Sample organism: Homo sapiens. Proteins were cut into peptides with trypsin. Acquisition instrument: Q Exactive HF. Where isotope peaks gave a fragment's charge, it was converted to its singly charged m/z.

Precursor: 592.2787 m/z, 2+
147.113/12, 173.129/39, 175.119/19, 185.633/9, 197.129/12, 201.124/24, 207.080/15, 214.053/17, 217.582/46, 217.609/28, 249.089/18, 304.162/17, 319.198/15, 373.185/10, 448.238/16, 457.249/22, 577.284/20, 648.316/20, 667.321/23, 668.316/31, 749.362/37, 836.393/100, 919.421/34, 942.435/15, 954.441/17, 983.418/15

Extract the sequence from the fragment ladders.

At charge 2+, a precursor m/z of 592.2787 gives a neutral mass of 1182.543 Da.

y series, read from the C-terminus, beginning at water plus a proton (19.018):
y1 147.113: +128.095 = K
y3 319.198: +172.085 = a gap (could be A + T, in either order)
y4 448.238: +129.040 = E
y5 577.284: +129.046 = E
y6 648.316: +71.032 = A
y7 749.362: +101.046 = T
y8 836.393: +87.031 = S
y9 983.418: +147.025 = M(+15.99)
Remaining mass between the last y ion and MH+: 200.13 = a gap (could be L/I + S, or T + V, in either order)

Putting the steps together: (200.13 Da)M(+15.99)STAEE(172.085 Da)K. This is not a full sequence.

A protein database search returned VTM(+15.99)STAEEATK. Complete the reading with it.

- VT: calculated 200.116, observed 200.13
- AT: calculated 172.085, observed 172.085
Total: 1182.544 Da calculated, 1182.543 Da from the precursor.

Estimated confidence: high
Matched peaks: 836.393: y8 | 173.129: a2 | 749.362: y7 | 201.124: b2 | 577.284: y5 | 648.316: y6 | 249.089: int TM(+15.99) | 448.238: y4 | 319.198: y3 | 983.418: y9 | 147.113: y1